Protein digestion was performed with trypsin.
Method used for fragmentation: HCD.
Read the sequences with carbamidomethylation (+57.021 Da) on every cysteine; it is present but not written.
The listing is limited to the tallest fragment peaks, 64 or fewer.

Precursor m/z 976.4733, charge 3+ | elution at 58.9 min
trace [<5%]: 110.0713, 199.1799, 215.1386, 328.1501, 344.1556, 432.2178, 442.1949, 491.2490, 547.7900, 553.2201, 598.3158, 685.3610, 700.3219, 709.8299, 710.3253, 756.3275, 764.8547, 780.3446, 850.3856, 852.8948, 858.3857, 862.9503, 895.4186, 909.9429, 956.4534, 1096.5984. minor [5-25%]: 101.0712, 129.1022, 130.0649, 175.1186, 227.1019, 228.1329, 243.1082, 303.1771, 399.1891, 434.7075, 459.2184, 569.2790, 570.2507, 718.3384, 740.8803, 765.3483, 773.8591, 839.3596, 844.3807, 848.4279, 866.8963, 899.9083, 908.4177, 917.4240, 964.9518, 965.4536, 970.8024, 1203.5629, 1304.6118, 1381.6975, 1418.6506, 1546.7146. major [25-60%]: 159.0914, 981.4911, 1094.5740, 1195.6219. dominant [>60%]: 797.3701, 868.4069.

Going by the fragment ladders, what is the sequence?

The precursor sits at m/z 976.4733 with charge 3+, so the neutral mass is 2926.398 Da.

Start at 19.018 (water plus a proton) and follow the y series from the C-terminus:
y1 175.1186: +156.1008 = R
y2 303.1771: +128.0585 = Q
y3 432.2178: +129.0407 = E
y4 569.2790: +137.0612 = H
y5 700.3219: +131.0429 = M
y6 797.3701: +97.0482 = P
y7 868.4069: +71.0368 = A
y8 981.4911: +113.0842 = L/I
y9 1094.5740: +113.0829 = L/I
y10 1195.6219: +101.0479 = T
y11 1381.6975: +186.0756 = W
Last y ion to MH+: 1545.71 = an unread stretch

b series, N-terminal end first, starting from the mass of a proton (1.007):
b2 228.1329: +227.1256 = a gap that fits A + R, or L/I + N, or Q + V (order open)
b 685.3610: +457.2281 = an unread stretch
b 848.4279: +163.0669 = Y
b 1203.5629: +355.1350 = an unread stretch
b 1304.6118: +101.0489 = T
b 1418.6506: +114.0388 = N
b 1546.7146: +128.0640 = Q

The steps fix [227.1256 Da][457.2281 Da]Y[355.1350 Da]TNQWTLLAPMHEQR, where a mass stands for residues that they leave open. Read L as L or I.

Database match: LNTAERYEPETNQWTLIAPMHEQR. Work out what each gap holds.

227.1256 = LN (calculated 227.127)
457.2281 = TAER (calculated 457.228)
355.1350 = EPE (calculated 355.138)
The peptide's calculated mass is 2926.403 Da.

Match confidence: firm, 98%
Ion assignments: y1 (175.12), y2 (303.18), y3 (432.22), y4 (569.28), y5 (700.32), y6 (797.37), y6++ (399.19), y7 (868.41), y7++ (434.71), y8 (981.49), y8++ (491.25), y9 (1094.57), y9++ (547.79), y10 (1195.62), y10++ (598.32), y11 (1381.70), b2 (228.13), b6 (685.36), b7 (848.43), b10 (1203.56), b11 (1304.61), b12 (1418.65), b12++ (709.83), b13 (1546.71), b13++ (773.86), b14++ (866.90), b15++ (917.42), y6-NH3 (780.34), b13-H2O++ (764.85), b13-NH3++ (765.35), b14-NH3++ (858.39), b15-H2O++ (908.42), b16-H2O++ (964.95), b16-NH3++ (965.45), parent-NH3+++ (970.80), internal TL (215.14), internal EP (227.10), internal NQ (243.11), internal PET (328.15), internal TNQ (344.16), internal PETN (442.19), internal PETNQ (570.25), internal PETNQW (756.33), imm. Q (101.07), imm. H (110.07), imm. W (159.09), b12++ isotope (710.33)